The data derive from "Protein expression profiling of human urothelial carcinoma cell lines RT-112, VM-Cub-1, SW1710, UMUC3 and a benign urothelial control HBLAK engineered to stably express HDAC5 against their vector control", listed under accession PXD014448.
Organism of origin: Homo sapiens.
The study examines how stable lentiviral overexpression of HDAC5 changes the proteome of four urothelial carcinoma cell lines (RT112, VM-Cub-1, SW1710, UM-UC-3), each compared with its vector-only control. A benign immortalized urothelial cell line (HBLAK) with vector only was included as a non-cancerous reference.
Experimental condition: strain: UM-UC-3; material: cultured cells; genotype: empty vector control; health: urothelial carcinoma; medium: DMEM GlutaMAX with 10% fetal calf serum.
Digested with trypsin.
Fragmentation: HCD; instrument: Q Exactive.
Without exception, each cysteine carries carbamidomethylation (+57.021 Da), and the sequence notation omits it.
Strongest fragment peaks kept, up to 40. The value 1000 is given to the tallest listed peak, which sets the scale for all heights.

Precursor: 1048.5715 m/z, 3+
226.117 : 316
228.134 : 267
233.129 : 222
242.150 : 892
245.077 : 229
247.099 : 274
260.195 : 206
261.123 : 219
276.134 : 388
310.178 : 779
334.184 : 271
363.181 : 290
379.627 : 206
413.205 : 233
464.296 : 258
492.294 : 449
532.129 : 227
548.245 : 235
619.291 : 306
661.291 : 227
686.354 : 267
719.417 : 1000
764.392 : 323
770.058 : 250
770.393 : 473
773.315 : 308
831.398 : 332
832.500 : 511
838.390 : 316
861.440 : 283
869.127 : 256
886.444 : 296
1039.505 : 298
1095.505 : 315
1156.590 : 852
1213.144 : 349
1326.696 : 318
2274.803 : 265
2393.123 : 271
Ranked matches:
* AGLLHNILPSQ(deam)STDLHHSVGTELLSLVYK - 40%
* anything else - 60%
Peak assignments: 242.150 (b3), 310.178 (y2), 464.296 (a5), 492.294 (b5), 719.417 (b7), 832.500 (b8), 1156.590 (y21²⁺), 1213.144 (y22²⁺), 1326.696 (y24²⁺)